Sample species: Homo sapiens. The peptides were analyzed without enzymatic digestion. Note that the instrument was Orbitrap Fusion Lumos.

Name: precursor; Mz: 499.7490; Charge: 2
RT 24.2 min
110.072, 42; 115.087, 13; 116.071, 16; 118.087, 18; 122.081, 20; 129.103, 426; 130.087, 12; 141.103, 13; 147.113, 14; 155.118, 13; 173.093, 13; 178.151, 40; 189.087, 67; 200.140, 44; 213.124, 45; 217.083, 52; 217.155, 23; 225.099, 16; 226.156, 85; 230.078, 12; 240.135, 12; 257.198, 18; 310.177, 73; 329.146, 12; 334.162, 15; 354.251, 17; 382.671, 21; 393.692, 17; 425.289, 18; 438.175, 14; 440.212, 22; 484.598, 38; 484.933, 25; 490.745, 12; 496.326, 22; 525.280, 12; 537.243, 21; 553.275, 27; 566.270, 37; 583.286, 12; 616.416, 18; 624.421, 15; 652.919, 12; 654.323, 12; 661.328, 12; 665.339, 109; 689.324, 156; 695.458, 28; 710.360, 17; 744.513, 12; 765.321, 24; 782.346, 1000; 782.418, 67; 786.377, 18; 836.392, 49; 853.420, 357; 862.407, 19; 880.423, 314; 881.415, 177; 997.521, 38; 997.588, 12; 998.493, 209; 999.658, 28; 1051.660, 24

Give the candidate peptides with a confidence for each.
SEKAHNDVV
Confidence in the match: confident

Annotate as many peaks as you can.
118.087 = y1, 217.155 = y2, 583.286 = y5, 654.323 = y6, 782.418 = y7, 217.083 = b2, 553.275 = b5, 334.162 = b6^2, 782.346 = b7, 881.415 = b8, 765.321 = b7-NH3, 382.671 = b7-H2O^2, 189.087 = a2, 525.280 = a5, 853.420 = a8, 490.745 = precursor-H2O^2, 998.493 = precursor, 329.146 = internal-NDV, 438.175 = internal-AHND, 110.072 = Imm-H